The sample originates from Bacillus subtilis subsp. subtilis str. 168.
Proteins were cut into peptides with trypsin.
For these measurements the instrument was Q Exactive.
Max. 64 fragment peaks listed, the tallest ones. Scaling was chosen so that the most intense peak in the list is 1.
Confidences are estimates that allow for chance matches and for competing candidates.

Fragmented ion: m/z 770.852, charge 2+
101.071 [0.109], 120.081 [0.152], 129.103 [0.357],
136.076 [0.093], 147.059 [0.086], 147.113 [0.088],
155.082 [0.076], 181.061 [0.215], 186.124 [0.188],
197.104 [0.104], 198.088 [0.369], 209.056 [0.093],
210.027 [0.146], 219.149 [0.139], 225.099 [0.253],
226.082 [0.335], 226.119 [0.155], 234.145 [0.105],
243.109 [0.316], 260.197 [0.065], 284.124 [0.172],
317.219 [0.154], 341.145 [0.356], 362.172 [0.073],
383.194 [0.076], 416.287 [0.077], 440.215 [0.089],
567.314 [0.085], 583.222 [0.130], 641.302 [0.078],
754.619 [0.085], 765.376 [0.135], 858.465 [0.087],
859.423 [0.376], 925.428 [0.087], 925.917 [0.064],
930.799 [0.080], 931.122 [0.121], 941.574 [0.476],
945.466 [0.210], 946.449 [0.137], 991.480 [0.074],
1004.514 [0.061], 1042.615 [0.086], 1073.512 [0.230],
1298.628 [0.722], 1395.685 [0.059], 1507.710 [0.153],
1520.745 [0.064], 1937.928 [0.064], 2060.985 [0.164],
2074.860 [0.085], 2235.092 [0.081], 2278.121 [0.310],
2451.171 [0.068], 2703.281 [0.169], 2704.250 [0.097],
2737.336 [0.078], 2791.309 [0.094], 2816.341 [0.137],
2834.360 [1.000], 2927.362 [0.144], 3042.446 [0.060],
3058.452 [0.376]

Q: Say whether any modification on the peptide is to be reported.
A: Yes. Modification entry: cyclisation to pyroglutamate on the N-terminus.

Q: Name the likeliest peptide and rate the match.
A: [-17.0265]-QMPQDVYEGYLSK
Assignment confidence: very high, 99%

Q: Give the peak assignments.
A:
* 101.071 = immonium Q
* 129.103 = y1-H2O
* 136.076 = immonium Y
* 147.113 = y1
* 234.145 = y2
* 567.314 = y5
* 583.222 = b5
* 641.302 = y11-NH3²⁺
* 859.423 = y7
* 1073.512 = y9
* 1298.628 = y11

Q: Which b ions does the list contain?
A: b5.

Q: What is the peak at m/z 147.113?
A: That's y1 at m/z 147.113, in other words the last residue (K), charge 1+.

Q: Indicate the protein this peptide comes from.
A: Putative NAD(P)H nitroreductase YfkO (yfkO, O34475), residues 109 to 121.